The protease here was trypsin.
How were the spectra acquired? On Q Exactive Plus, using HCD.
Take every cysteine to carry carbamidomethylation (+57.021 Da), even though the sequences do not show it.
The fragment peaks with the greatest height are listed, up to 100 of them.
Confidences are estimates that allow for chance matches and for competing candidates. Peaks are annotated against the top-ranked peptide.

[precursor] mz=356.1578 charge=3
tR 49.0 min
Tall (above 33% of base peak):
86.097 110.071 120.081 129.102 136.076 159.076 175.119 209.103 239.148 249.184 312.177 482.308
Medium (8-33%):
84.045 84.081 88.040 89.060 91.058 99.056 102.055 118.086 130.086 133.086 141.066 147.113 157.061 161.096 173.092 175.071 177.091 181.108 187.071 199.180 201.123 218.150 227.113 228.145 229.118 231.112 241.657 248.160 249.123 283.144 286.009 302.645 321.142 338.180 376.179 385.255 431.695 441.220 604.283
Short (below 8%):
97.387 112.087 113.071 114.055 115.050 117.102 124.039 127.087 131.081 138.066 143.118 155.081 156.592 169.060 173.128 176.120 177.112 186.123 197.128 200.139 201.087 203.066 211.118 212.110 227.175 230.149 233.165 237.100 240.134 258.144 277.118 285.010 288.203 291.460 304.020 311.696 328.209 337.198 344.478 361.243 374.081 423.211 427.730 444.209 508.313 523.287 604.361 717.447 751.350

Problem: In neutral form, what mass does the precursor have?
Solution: Subtract 1.00728 from the m/z and multiply the result by 3: 1065.452 Da.

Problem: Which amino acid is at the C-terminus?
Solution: The residue is arginine (R).

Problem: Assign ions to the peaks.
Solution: Imm-E-H2O at 84.045, a1+ at 88.040, Imm-E at 102.055, Imm-H at 110.071, Imm-R-NH3 at 112.087, Imm-F at 120.081, Imm-Y at 136.076, y2++ at 156.592, a2+ at 159.076, b2-H2O+ at 169.060, y1+ at 175.119, b2+ at 187.071, y3-H2O++ at 212.110, y4++ at 302.645, y2+ at 312.177, y5++ at 376.179, y3-H2O+ at 423.211, y6-H2O++ at 431.695, y3+ at 441.220, y4+ at 604.283, y5+ at 751.350

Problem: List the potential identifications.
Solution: DAEFYEHR
Posterior probability: 99%
Alternatives: -

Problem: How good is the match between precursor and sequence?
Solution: Taking 356.1578 as the calculated m/z, the error equals 0.0 ppm.

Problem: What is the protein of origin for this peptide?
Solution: Bifunctional 3'-phosphoadenosine 5'-phosphosulfate synthase 2 (PAPSS2, O95340), residues 330 to 337.

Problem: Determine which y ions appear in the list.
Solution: y1, y2, y3, y4 and y5.

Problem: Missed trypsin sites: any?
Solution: None were missed.